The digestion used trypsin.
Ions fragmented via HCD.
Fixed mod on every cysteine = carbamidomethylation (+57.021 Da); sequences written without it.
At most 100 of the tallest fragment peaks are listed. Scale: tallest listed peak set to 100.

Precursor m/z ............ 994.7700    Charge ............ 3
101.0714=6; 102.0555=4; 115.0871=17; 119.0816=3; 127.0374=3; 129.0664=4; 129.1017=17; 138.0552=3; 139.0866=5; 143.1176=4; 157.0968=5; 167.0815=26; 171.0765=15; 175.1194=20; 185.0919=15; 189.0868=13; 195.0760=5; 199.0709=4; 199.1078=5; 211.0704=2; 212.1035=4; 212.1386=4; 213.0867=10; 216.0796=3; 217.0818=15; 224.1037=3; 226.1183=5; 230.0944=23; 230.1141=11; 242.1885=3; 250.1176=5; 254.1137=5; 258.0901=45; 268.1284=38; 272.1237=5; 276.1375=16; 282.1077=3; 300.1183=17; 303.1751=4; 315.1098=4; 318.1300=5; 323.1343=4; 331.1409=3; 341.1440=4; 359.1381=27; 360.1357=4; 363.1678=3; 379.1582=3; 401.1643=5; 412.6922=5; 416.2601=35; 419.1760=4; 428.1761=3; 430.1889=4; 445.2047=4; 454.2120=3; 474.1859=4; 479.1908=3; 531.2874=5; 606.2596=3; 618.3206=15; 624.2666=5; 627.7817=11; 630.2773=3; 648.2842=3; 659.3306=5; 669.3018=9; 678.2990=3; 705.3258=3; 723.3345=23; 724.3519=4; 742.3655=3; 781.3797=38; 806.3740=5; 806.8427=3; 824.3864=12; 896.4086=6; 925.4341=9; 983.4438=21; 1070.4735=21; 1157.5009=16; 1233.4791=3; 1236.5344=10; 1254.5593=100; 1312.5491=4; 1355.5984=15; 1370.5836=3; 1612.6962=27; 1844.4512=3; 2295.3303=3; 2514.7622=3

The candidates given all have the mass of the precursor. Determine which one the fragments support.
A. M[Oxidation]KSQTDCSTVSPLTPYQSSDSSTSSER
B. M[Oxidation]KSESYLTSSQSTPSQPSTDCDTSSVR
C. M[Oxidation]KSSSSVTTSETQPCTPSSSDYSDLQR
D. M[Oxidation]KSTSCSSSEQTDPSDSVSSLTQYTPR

Candidate C: M[Oxidation]KSSSSVTTSETQPCTPSSSDYSDLQR. Matched b and y ions stand at 3 for A, 3 for B, 24 for C and 3 for D.

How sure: firm
Matched peaks:
101.07  imm Q
102.06  imm E
157.10  internal-PS-CO
167.08  internal-PS-H2O
171.08  internal-TS-H2O
175.12  y1
185.09  internal-PS
189.09  internal-TS
199.07  internal-SE-H2O
199.11  internal-TP
212.10  internal-TQ-H2O
212.14  b2-CH4SO
217.08  internal-SE
226.12  internal-QP
230.09  internal-PC-CO
230.11  internal-TQ
254.11  internal-PSS-H2O
258.09  internal-PC
272.12  internal-PSS
276.14  b2
300.12  internal-TSE-H2O
303.18  y2
318.13  internal-TSE
359.14  internal-PCT
363.17  b3
412.69  b8^2+
416.26  y3
419.18  internal-TTSE
454.21  b9-H2O^2+
531.29  y4
606.26  b6-H2O
618.32  y5
624.27  b6
627.78  y11^2+
659.33  b7-CH4SO
669.30  y12-H2O^2+
678.30  y12^2+
705.33  b7-H2O
723.33  b7
781.38  y6
806.37  b8-H2O
806.84  y14^2+
824.39  b8
896.41  y7
925.43  b9
983.44  y8
1070.47  y9
1157.50  y10
1236.53  y11-H2O
1254.56  y11
1355.60  y12
1370.58  b13
1612.70  y14